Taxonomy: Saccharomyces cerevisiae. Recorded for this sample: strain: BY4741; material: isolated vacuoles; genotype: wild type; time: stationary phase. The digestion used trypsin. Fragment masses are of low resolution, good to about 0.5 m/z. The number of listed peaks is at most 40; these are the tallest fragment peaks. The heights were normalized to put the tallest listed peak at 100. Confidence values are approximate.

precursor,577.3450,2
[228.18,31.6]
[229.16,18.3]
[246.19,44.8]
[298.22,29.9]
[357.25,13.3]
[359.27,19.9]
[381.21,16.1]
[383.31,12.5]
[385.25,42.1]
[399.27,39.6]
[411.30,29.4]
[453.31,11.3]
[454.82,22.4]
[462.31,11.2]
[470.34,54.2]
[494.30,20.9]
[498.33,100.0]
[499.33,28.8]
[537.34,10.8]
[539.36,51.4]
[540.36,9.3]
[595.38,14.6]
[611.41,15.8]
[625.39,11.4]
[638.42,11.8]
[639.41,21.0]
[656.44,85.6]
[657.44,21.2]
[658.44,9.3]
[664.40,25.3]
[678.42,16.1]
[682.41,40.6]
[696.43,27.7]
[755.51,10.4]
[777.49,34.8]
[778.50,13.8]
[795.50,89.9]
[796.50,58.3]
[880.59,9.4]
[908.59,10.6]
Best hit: LGIDVPSIIQV
Estimated confidence: 0.99
Modifications: none
Intensity explained: 64%
Cleavages seen: 6 of 10
Stretches of unproven order: L1-D4, Q10-V11
Fragment assignments:
246.19 y2
359.27 y3
656.44 y6
755.51 y7
399.27 b4
498.33 b5
595.38 b6
682.41 b7
795.50 b8
908.59 b9
228.18 y2-H2O
638.42 y6-H2O
639.41 y6-NH3
381.21 b4-H2O
664.40 b7-H2O
777.49 b8-H2O
880.59 a9
499.33 b5 M+1
657.44 y6 M+1
778.50 b8-H2O M+1
796.50 b8 M+1